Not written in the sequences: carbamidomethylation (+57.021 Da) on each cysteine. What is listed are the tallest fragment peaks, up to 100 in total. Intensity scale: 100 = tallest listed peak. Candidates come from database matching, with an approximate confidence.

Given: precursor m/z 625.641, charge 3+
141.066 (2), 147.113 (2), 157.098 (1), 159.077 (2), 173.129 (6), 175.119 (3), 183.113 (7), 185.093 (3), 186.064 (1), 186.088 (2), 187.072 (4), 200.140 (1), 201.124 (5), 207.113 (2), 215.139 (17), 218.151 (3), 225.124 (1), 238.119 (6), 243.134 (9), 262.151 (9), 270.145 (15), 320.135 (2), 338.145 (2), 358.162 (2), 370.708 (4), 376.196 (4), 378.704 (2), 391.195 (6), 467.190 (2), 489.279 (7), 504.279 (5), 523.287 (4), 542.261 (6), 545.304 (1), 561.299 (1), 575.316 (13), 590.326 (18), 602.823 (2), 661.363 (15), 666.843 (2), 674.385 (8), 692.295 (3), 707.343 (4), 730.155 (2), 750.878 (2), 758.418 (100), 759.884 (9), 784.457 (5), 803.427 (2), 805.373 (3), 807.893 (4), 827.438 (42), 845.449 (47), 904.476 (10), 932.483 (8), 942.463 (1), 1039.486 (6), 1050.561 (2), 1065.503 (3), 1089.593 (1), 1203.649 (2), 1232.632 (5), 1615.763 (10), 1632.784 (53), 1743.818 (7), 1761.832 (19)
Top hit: LEDGQENGKTEVAIESR
How sure: 99%
Monoisotopic mass: 1873.9017 Da
Matched intensity: 33%
Cleavages seen: 13 of 16
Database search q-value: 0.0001
Taxon: Mus musculus
Annotated peaks:
175.119: y1
215.139: a2
225.124: b2-H2O
243.134: b2
262.151: y2
358.162: b3
391.195: y3
504.279: y4
545.304: y10^2
575.316: y5
666.843: y12^2
674.385: y6
803.427: y7
807.893: y15-H2O^2
904.476: y8
1089.593: y10
1615.763: y15-NH3
1632.784: y15
1743.818: y16-H2O
1761.832: y16

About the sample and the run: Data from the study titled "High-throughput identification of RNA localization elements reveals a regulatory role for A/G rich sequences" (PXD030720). Sample from Mus musculus. Sample conditions: material: RNA pull-down eluate from differentiated neuronal cell lysate; extract: desthiobiotinylated RNA affinity purification. Digestion of the proteins employed trypsin. Acquired on Q Exactive HF. Processing: isotope clusters collapsed and converted to charge 1; other peaks left as measured.